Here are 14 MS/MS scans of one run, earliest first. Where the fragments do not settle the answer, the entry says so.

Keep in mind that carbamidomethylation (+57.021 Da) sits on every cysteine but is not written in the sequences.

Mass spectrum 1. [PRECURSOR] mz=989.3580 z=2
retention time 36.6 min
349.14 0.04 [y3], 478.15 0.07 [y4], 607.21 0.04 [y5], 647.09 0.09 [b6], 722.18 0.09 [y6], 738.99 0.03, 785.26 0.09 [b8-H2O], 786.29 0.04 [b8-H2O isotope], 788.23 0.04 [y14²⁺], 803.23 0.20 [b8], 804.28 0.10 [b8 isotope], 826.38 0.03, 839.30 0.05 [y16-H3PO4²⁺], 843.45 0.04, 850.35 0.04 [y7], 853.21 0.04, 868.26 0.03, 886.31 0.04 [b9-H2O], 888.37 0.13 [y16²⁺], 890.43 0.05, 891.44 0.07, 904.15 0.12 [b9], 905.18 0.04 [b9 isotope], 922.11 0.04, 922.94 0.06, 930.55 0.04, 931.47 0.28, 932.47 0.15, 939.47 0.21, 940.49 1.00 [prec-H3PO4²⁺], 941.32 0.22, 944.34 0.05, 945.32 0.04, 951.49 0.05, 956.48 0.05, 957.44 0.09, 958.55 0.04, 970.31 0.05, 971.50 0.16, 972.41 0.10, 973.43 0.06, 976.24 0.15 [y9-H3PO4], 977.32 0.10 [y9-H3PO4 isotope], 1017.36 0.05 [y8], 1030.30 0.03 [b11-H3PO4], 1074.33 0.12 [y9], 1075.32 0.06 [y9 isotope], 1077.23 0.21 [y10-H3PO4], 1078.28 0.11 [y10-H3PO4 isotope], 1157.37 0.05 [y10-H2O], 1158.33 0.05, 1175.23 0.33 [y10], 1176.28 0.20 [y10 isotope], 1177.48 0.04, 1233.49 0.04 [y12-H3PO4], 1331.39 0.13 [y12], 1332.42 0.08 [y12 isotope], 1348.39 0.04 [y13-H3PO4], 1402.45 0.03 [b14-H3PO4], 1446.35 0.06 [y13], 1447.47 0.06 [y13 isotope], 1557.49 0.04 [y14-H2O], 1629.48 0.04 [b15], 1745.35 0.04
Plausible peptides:
#1 SDAEEDGVTGS[Phospho]QDEEDSK, probability 0.99
Monoisotopic mass: 1976.7008 Da; Precursor error: +0.3 ppm; Cleavages seen: 12 of 17; Neutral mass: 1976.701 Da; Residues whose order the peaks leave open: S1-D2, A3-E4, G7-V8, D16-K18

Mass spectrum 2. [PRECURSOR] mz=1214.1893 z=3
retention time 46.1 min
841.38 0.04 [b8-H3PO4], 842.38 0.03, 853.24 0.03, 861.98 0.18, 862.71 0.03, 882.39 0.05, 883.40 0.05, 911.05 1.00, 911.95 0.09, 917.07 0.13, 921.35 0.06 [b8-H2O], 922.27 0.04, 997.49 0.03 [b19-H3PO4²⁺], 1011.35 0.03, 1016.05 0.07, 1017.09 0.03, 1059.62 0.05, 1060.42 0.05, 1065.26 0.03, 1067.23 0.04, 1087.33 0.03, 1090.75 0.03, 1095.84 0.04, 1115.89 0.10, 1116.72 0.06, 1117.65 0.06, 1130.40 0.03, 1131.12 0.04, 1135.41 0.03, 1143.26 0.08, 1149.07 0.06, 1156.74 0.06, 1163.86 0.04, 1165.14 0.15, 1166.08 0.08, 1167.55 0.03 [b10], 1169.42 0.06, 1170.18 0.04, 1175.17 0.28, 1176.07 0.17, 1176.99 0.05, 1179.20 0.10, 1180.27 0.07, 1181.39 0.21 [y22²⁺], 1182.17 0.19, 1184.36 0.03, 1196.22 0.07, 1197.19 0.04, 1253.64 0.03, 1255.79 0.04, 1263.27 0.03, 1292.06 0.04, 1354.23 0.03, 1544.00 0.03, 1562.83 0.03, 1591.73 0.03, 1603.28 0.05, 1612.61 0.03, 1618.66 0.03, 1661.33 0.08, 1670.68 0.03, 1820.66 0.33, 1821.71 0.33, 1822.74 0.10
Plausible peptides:
#1 T[Phospho]N[Deamidated]PSVMIDDLLTPCSPGDPGAIEMTWMDVPGDK, probability 0.10
#2 TNPSVMIDDLLT[Phospho]PCSPGDPGAIEMTWMDVPGDK via the M+1 peak, probability 0.10
#3 S[Phospho]ATPSPSSSVHEDECEDASKINGGEKRPASDMGK, probability 0.10
#4 TNPSVMIDDLLTPCS[Phospho]PGDPGAIEMTWMDVPGDK via the M+1 peak, probability 0.05
#5 another sequence or form, probability 0.65
Neutral mass: 3639.546 Da

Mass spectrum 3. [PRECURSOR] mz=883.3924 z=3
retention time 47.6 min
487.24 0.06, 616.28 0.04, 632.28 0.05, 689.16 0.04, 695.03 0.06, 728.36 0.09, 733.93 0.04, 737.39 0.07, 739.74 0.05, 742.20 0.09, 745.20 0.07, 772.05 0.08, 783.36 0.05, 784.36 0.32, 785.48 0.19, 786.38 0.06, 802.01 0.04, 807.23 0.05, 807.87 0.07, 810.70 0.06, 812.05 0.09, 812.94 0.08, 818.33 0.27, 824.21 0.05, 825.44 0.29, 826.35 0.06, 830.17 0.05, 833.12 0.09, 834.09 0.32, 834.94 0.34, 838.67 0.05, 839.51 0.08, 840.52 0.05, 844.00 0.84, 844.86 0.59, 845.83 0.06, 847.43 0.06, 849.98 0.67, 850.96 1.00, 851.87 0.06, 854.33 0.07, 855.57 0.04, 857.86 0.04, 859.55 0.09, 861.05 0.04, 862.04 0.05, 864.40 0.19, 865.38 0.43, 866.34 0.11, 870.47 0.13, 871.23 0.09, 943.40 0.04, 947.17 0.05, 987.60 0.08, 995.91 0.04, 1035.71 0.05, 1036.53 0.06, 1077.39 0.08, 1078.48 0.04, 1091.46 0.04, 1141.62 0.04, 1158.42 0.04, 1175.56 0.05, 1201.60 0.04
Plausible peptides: none found
Neutral mass: 2647.155 Da

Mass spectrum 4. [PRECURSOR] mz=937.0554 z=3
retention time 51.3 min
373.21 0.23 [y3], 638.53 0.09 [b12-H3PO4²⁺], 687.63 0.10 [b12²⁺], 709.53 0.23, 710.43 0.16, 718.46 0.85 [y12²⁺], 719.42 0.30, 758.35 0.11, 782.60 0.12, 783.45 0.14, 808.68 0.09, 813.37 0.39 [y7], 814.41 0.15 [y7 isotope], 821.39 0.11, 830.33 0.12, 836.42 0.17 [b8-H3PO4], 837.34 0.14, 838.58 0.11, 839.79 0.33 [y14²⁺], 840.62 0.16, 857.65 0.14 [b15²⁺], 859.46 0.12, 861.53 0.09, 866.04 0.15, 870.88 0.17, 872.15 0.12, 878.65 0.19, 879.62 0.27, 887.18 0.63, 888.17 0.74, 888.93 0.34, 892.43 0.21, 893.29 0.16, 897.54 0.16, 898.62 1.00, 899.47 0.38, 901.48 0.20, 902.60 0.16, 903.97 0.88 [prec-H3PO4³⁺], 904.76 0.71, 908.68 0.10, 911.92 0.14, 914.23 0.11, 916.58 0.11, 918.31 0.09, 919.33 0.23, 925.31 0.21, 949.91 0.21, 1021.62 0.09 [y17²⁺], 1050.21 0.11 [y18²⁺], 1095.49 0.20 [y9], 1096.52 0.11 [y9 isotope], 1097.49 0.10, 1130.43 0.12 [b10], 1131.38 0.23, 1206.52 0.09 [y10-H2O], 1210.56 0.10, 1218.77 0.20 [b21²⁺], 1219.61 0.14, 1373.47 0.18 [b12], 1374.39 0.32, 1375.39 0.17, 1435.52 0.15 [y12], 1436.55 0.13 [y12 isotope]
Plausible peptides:
#1 ITNHEDGS[Phospho]PVNEPNETT[Phospho]PLTEPEK via the M+1 peak, probability 0.30
#2 ITNHEDGS[Phospho]PVNEPNET[Phospho]TPLTEPEK via the M+1 peak, probability 0.30
#3 IT[Phospho]N[Deamidated]HEDGSPVNEPNET[Phospho]TPLTEPEK, probability 0.20
#4 IT[Phospho]NHEDGSPVN[Deamidated]EPNET[Phospho]TPLTEPEK, probability 0.05
#5 another sequence or form, probability 0.15
Neutral mass: 2808.144 Da (M+1 peak)

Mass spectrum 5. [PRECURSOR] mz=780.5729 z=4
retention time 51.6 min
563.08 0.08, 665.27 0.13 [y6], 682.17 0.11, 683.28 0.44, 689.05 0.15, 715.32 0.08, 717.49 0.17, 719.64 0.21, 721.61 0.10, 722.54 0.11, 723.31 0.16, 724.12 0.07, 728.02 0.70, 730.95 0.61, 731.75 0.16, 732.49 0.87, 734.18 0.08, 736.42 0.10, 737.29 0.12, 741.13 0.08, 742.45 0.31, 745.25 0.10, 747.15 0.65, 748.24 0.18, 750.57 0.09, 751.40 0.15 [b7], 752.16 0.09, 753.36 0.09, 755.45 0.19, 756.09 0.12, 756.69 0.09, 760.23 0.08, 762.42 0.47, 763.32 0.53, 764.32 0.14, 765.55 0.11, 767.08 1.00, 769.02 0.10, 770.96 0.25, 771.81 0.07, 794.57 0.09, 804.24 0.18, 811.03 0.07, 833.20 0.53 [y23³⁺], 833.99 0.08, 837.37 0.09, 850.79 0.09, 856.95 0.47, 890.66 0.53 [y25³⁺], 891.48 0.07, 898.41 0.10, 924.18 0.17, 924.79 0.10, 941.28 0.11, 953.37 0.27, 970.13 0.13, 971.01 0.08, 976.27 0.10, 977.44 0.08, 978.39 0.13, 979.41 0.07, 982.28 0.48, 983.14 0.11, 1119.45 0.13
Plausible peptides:
#1 LSHIGDKS[Phospho]CSSHSSSNTLSSNTSSNSDDK, probability 0.15
#2 SSSSTTASSS[Phospho]PSTVVHSAHSEAADSTEMGDK via the M+1 peak, probability 0.10
#3 S[Phospho]SSSTTASSSPSTVVHSAHSEAADSTEMGDK via the M+1 peak, probability 0.05
#4 another sequence or form, probability 0.70
Neutral mass: 3118.262 Da

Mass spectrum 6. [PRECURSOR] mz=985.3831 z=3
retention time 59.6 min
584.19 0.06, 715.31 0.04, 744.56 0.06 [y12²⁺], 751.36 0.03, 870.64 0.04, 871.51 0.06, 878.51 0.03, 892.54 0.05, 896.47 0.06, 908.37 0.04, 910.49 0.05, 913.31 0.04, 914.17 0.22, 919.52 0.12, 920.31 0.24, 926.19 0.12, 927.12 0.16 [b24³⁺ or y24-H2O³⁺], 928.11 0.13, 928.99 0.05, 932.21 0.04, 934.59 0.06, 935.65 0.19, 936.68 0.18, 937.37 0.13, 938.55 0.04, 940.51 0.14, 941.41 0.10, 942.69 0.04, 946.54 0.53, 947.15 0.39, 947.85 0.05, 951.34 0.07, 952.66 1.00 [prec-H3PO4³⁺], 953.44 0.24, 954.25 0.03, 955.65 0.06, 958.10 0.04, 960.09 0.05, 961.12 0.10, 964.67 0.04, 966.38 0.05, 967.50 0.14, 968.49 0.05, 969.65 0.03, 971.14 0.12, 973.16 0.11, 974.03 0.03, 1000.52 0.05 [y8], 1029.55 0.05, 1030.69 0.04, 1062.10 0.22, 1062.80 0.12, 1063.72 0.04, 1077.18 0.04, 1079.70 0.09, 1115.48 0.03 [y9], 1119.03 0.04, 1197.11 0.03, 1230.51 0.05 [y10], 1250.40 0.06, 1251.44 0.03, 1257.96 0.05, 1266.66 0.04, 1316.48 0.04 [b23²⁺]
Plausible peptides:
#1 RS[Phospho]PQGSSESTS[Phospho]SDKEDDEATDYVFR via the M+1 peak, probability 0.10
#2 RS[Phospho]PQGSSESTSS[Phospho]DKEDDEATDYVFR via the M+1 peak, probability 0.10
#3 RSPQGS[Phospho]SESTS[Phospho]SDKEDDEATDYVFR via the M+1 peak, probability 0.05
#4 RSPQGS[Phospho]SESTSS[Phospho]DKEDDEATDYVFR via the M+1 peak, probability 0.05
#5 another sequence or form, probability 0.70
Neutral mass: 2953.127 Da (M+1 peak)

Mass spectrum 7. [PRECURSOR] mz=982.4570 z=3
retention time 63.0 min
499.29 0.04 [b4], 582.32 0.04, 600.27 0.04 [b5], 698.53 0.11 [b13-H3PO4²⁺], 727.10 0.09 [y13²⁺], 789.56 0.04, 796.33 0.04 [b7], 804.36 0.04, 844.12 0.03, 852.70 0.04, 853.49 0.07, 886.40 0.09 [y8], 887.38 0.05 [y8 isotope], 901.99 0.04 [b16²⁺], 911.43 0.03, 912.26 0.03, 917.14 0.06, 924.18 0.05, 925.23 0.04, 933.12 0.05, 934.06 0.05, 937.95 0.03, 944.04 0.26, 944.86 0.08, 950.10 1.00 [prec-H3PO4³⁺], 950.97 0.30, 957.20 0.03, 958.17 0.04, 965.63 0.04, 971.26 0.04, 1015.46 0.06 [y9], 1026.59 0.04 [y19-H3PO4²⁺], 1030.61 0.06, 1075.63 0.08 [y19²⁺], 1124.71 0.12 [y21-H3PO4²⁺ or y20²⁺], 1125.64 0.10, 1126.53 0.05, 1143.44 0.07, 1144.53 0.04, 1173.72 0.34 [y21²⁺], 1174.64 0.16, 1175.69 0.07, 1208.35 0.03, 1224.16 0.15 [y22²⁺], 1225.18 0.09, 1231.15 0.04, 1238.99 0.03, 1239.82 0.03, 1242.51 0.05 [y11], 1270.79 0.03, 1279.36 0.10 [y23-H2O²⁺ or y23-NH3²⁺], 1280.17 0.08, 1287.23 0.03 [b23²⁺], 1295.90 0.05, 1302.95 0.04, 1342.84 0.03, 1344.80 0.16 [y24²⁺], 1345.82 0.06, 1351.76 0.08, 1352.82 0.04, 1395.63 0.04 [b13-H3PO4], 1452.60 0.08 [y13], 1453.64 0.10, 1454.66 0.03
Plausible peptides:
#1 PCLQTPVTSERGS[Phospho]PIVQEPEEASEPK, probability 0.50
#2 PCLQTPVTS[Phospho]ERGSPIVQEPEEASEPK, probability 0.25
#3 PCLQTPVT[Phospho]SERGSPIVQEPEEASEPK, probability 0.25
Neutral mass: 2944.349 Da

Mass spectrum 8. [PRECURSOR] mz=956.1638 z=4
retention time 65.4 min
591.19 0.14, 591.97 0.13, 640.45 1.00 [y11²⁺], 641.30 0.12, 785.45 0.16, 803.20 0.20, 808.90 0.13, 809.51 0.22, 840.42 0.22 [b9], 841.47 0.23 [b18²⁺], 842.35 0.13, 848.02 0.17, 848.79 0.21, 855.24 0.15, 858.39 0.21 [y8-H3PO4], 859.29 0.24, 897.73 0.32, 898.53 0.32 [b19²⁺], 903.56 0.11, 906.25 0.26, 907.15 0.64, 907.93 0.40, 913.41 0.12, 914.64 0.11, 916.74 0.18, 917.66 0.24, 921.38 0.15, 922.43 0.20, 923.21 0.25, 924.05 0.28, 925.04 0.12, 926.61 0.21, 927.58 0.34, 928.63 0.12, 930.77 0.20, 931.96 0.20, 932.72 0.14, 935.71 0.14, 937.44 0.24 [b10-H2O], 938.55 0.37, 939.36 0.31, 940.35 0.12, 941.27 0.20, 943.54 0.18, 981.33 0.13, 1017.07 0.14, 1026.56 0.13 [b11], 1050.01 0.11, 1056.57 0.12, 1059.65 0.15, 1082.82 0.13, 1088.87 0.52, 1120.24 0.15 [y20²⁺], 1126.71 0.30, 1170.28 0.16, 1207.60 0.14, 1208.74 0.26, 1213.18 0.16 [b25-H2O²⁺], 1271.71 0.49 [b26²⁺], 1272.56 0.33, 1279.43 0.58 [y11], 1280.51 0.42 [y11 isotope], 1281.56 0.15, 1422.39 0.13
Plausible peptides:
#1 IVEGQGQGADAGPSADEVNNNTCSAVPPEGLMDS[Phospho]PEK via the M+1 peak, probability 0.80
#2 another sequence or form, probability 0.20
Neutral mass: 3820.626 Da (M+1 peak)

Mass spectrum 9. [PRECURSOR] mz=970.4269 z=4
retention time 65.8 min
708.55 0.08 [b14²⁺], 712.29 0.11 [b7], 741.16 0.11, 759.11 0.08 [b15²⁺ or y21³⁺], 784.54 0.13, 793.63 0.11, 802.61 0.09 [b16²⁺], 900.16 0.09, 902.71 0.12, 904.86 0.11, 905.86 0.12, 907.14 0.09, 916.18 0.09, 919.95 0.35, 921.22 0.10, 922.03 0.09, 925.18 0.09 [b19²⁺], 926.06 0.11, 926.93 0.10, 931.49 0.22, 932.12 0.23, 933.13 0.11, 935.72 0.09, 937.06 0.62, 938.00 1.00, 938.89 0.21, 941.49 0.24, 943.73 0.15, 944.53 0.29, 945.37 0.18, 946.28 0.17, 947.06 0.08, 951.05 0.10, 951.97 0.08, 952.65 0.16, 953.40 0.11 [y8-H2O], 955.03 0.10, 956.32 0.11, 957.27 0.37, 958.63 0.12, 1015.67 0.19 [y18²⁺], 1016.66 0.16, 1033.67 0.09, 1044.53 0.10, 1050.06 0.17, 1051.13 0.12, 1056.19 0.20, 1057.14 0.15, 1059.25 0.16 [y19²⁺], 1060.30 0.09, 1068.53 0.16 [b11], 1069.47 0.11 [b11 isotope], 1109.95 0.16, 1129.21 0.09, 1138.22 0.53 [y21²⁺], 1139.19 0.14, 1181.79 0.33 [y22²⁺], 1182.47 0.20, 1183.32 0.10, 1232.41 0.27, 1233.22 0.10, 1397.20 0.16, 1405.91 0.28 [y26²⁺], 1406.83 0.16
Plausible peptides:
#1 GEHSSTLPASTPSYTSGTSPTSLSSLEEDSDSS[Phospho]PSRR via the M+1 peak, probability 0.30
#2 GEHSSTLPASTPSYTSGTS[Phospho]PTSLSSLEEDSDSSPSRR via the M+1 peak, probability 0.10
#3 GEHSSTLPASTPSYTSGTSPTSLSSLEEDSDSSPS[Phospho]RR via the M+1 peak, probability 0.05
#4 GEHSSTLPASTPSYTSGTSPTSLSSLEEDSDS[Phospho]SPSRR via the M+1 peak, probability 0.05
#5 another sequence or form, probability 0.50
Neutral mass: 3877.678 Da (M+1 peak)

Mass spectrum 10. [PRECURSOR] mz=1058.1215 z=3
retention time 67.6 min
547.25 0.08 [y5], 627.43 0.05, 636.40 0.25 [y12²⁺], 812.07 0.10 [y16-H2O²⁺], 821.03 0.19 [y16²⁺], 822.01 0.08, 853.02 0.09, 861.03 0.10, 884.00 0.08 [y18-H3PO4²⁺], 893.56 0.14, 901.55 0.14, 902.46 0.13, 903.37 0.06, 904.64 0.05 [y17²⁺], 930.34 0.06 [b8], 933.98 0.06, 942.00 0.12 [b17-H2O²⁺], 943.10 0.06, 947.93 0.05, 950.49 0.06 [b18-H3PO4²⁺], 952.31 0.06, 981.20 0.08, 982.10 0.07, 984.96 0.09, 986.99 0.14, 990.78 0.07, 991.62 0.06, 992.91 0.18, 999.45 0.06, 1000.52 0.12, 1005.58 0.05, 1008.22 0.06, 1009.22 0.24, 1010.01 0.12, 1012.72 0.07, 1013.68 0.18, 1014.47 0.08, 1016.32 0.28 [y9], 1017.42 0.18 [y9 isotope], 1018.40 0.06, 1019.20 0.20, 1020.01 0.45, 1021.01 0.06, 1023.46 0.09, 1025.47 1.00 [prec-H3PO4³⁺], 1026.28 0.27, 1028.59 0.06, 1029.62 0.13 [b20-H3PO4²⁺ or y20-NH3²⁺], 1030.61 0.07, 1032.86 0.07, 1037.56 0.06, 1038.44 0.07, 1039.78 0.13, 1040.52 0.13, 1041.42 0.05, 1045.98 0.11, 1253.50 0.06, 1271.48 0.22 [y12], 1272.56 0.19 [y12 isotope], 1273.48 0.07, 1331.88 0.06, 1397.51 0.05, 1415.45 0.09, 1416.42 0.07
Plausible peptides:
#1 EESLAREDS[Phospho]PLGS[Phospho]PGSQPGTPDEQPVFGK via the M+1 peak, probability 0.60
#2 EESLAREDSPLGS[Phospho]PGS[Phospho]QPGTPDEQPVFGK via the M+1 peak, probability 0.15
#3 EESLAREDS[Phospho]PLGSPGS[Phospho]QPGTPDEQPVFGK via the M+1 peak, probability 0.05
#4 another sequence or form, probability 0.20
Neutral mass: 3171.343 Da (M+1 peak)

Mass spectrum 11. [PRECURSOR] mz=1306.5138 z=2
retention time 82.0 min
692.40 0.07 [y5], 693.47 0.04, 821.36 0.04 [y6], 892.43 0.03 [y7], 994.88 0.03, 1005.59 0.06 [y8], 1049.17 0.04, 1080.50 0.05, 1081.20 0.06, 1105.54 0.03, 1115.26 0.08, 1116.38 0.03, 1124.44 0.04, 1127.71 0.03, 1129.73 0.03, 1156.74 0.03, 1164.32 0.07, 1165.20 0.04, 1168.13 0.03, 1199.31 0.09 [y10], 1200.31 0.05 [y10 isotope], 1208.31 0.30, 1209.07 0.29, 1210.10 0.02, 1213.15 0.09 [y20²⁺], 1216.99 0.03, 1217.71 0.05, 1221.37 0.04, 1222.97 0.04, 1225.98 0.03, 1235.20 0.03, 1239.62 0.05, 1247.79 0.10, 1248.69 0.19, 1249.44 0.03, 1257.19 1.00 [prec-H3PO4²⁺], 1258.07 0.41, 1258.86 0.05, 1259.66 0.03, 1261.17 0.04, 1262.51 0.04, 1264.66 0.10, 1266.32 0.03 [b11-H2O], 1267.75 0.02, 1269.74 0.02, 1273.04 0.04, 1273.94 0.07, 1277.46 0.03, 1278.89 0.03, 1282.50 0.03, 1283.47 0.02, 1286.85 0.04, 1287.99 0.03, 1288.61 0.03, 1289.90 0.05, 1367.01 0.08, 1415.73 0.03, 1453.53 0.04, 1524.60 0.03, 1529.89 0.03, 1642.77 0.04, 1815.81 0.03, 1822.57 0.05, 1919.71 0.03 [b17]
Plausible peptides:
#1 ADS[Phospho]FSEGDDLS[Phospho]QGHLAEPCFLR via the M+1 peak, probability 0.40
#2 ADS[Phospho]FS[Phospho]EGDDLSQGHLAEPCFLR via the M+1 peak, probability 0.40
#3 ADSFS[Phospho]EGDDLS[Phospho]QGHLAEPCFLR via the M+1 peak, probability 0.05
Neutral mass: 2611.013 Da (M+1 peak)

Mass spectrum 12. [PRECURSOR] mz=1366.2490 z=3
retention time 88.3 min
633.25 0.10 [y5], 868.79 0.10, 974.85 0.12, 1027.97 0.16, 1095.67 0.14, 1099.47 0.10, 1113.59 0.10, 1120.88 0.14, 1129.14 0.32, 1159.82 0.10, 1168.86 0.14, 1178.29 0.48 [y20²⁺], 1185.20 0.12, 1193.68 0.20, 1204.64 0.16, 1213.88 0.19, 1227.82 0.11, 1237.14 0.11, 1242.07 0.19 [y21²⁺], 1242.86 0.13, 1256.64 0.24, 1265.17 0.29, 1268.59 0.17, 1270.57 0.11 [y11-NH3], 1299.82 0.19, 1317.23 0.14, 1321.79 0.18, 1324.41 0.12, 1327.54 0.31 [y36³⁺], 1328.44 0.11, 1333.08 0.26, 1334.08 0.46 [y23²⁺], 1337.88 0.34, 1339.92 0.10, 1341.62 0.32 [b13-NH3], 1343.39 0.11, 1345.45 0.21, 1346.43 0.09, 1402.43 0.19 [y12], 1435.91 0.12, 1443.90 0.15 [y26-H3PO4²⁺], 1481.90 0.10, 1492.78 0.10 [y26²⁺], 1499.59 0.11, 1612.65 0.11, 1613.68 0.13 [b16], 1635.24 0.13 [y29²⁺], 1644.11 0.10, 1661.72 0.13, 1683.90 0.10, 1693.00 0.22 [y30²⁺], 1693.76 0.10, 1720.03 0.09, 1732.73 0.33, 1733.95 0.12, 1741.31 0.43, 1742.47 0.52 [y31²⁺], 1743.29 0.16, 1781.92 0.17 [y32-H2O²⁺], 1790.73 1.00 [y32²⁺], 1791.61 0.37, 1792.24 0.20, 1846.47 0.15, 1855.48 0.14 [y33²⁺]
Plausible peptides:
#1 DSALEPVN[Deamidated]GEVMDAALKPSLTT[Phospho]EDEDS[Phospho]TSEGLEEDLK via the M+1 peak, probability 0.30
#2 DSALEPVNGEVMDAALKPS[Phospho]LTTEDEDSTS[Phospho]EGLEEDLK via the M+2 peak, probability 0.20
#3 DSALEPVNGEVMDAALKPSLTTEDEDS[Phospho]TS[Phospho]EGLEEDLK via the M+2 peak, probability 0.10
#4 DSALEPVNGEVMDAALKPSLT[Phospho]TEDEDSTS[Phospho]EGLEEDLK via the M+2 peak, probability 0.05
#5 another sequence or form, probability 0.35
Neutral mass: 4095.725 Da (M+1 peak)

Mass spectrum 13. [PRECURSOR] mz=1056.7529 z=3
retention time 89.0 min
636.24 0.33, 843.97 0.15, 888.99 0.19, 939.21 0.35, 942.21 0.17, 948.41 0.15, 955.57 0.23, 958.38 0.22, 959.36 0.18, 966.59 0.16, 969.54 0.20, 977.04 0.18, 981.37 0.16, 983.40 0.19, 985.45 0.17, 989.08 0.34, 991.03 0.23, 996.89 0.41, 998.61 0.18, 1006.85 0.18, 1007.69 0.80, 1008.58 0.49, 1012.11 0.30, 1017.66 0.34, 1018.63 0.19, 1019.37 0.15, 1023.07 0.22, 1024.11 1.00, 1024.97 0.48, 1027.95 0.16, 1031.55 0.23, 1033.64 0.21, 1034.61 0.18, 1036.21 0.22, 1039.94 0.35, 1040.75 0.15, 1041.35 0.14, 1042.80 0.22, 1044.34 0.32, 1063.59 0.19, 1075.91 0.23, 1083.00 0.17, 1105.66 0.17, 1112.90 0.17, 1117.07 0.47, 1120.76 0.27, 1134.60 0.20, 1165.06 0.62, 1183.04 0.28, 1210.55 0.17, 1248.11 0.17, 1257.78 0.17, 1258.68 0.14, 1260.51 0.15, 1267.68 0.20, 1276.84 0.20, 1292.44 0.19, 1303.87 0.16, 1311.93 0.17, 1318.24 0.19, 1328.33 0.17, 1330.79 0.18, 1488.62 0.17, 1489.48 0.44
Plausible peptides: not identified
Neutral mass: 3167.237 Da

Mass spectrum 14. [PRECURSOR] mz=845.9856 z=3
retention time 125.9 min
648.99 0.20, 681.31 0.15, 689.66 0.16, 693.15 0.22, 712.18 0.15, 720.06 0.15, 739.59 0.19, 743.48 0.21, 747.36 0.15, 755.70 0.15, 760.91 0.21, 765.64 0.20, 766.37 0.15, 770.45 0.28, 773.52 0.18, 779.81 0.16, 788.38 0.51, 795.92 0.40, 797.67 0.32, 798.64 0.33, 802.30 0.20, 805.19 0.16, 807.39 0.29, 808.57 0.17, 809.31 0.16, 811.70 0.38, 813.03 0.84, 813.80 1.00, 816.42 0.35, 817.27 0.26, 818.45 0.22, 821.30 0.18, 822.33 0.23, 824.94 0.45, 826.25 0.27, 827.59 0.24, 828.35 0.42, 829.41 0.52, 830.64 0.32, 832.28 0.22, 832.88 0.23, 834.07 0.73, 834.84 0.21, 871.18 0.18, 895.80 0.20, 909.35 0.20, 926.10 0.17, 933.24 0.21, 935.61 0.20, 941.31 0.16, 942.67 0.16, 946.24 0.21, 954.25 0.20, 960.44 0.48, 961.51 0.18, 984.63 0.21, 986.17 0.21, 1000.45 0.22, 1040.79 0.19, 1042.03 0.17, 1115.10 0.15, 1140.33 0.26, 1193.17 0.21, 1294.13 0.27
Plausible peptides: no confident match
Neutral mass: 2534.935 Da

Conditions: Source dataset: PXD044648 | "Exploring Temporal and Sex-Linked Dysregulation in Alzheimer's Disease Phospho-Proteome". The sample analysed here came from Mus musculus. Global hippocampal phosphoproteome profiling of the 5XFAD familial Alzheimer's disease mouse model versus wild-type mice across three ages (three, six and nine months) with equal numbers of males and females. These runs belong to the nine-month time point. The protease here was trypsin. The peptide ions were fragmented by CID; the mass spectrometer was LTQ Orbitrap Elite. Fragment masses are of low resolution, good to about 0.5 m/z.